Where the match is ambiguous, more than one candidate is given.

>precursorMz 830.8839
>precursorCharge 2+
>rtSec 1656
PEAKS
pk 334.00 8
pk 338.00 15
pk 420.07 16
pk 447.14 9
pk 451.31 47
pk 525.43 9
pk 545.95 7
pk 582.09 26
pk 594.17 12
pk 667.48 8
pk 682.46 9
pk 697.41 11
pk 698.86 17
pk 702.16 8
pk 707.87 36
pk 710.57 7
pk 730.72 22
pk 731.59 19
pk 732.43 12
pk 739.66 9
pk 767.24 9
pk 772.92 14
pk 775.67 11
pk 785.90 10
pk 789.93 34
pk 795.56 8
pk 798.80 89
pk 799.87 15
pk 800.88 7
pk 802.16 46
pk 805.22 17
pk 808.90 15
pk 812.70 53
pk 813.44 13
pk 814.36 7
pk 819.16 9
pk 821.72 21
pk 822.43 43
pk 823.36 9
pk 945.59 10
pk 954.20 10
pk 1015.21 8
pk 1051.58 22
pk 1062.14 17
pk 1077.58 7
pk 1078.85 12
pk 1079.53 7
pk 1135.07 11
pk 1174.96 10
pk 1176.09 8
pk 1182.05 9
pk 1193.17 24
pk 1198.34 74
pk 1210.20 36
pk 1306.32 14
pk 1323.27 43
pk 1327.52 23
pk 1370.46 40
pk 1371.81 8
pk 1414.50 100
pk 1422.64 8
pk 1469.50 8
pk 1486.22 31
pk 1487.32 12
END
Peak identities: 338.00 y2, 451.31 y3, 582.09 y4, 1051.58 y8, 1198.34 y9, 1327.52 y10, 1414.50 y11, 707.87 y11++, 334.00 b3, 1079.53 b9, 1210.20 b10, 1323.27 b11, 1486.22 b12, 1062.14 b9-NH3, 1193.17 b10-NH3, 1306.32 b11-NH3, 1469.50 b12-NH3, 821.72 parent-H2O++, 1487.32 b12 isotope
Match: M(ox)VSEM(ox)NNQLMLYR (99%)
Modifications: oxidation on M1 and oxidation on M5; Intensity explained: 44%; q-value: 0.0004; Source protein: Glycosidase (C8U37_104101, A0A2T5INQ6); Species: Trichococcus patagoniensis; Observed mass: 1659.753 Da

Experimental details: The analysed material came from Trichococcus patagoniensis. The sample: strain: DSM 18806T; material: cells; treatment: growth at 0 °C; extract: French press lysate, in-gel tryptic digest; fraction: gel slice b. Peptides were produced with trypsin as the protease. Setup: LTQ Orbitrap, CID. Fragment m/z values are accurate only to about 0.5.